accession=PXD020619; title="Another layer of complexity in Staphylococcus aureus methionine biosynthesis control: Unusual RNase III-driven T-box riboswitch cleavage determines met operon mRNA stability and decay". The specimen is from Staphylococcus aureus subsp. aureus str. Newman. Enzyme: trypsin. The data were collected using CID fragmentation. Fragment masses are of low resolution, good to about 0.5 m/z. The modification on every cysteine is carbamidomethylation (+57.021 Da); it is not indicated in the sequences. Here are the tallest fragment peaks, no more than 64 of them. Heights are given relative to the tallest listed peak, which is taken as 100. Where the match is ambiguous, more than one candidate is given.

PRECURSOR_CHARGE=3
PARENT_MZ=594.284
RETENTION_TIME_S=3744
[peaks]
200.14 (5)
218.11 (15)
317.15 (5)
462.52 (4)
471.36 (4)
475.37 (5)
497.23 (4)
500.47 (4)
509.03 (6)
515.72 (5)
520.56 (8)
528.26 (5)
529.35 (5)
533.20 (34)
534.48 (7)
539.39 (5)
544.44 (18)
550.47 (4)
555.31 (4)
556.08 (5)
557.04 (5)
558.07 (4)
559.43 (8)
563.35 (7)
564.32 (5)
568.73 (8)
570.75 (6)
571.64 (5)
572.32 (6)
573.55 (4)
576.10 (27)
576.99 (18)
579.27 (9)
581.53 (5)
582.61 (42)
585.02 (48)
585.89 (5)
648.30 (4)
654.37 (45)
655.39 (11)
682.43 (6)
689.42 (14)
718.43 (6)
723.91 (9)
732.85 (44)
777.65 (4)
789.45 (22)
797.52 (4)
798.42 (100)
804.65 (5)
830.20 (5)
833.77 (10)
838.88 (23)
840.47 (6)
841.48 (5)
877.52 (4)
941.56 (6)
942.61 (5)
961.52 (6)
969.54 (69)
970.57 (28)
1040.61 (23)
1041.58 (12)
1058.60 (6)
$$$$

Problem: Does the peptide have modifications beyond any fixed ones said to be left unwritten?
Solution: The answer is no.

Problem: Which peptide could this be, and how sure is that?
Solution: NAMTVHYSGMTLEAQK [secure, 98%]

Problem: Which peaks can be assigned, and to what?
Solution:
  475.37 y4
  689.42 y6
  877.52 y8
  682.43 y12++
  732.85 y13++
  798.42 y14++
  833.77 y15++
  317.15 b3
  654.37 b6
  961.52 b9
  718.43 b13++
  723.91 y13-H2O++
  789.45 y14-H2O++ or a7
  655.39 b6 isotope

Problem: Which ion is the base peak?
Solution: m/z 798.42 corresponds to y14++, i.e. the last 14 residues (MTVHYSGMTLEAQK), charge 2+.

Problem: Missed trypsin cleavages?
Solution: Zero.